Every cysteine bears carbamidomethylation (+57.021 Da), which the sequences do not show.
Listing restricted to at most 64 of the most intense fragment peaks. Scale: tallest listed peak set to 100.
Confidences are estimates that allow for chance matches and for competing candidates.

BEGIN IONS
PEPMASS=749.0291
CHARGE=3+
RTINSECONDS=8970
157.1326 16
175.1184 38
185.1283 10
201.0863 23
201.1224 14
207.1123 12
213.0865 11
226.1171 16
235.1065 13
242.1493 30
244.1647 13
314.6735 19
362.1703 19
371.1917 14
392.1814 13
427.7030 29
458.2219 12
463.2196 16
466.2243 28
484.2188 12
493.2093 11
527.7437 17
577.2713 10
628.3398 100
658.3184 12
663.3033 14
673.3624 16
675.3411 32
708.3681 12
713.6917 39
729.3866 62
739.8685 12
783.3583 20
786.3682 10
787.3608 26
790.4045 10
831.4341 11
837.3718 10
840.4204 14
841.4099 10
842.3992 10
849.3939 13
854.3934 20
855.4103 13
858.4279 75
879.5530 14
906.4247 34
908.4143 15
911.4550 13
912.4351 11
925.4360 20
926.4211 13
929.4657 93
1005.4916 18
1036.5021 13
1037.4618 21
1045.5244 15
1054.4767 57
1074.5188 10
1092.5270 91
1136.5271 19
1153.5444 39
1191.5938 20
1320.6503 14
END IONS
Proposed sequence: LQESPNNAAEVYAETPQLDR, high, 99%
Modified residues: none; Molecular formula: C95H149N27O36; Calculated monoisotopic mass: 2244.0659 Da; Mass error: -0.2 ppm; Cleavages seen: 13 of 19; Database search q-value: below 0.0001
Ion assignments:
628.3398 y5
929.4657 y8
1092.5270 y9
858.4279 y7
729.3866 y6
1054.4767 b10
1153.5444 b11
175.1184 y1
242.1493 b2
201.0863 AE internal
854.3934 b8
783.3583 b7
925.4360 b9
1191.5938 y10
314.6735 y5^2+
1136.5271 b11-NH3
226.1171 PQ internal
463.2196 AEVY internal
908.4143 b9-NH3
1320.6503 y11
371.1917 b3
840.4204 y7-H2O
911.4550 y8-H2O
235.1065 YA internal
392.1814 EVY internal
458.2219 b4
207.1123 YA-CO internal
912.4351 y8-NH3
837.3718 b8-NH3
1074.5188 y9-H2O
841.4099 y7-NH3

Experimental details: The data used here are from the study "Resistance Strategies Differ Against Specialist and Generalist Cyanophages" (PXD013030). The sample: organism: Synechococcus; treatment: cyanophage infection. The proteins underwent trypsin digestion. Fragmentation by HCD; spectra measured on Q Exactive.